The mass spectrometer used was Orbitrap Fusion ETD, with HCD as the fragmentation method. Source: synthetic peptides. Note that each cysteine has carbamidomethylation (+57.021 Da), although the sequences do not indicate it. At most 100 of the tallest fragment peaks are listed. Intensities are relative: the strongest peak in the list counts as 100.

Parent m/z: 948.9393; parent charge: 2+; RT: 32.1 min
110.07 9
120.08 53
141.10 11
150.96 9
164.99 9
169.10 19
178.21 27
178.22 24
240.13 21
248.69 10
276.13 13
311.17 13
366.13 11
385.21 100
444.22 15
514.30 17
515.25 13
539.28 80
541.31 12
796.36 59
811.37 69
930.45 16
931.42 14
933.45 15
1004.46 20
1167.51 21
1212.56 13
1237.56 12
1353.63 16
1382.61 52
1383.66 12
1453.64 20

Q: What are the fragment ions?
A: 110.07 (Imm-H), 120.08 (Imm-F), 141.10 (PA-CO internal), 169.10 (PA internal), 240.13 (PAA internal), 276.13 (b(3)), 385.21 (y(4)), 444.22 (b(5)), 539.28 (y(6)), 796.36 (y(8)), 811.37 (y(16)²⁺), 1004.46 (y(10)), 1167.51 (y(11)), 1382.61 (y(13)), 1453.64 (y(14))

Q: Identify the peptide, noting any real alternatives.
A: AGFPAASQYAHPCPGPPTA
Confidence: secure
Other contenders: none found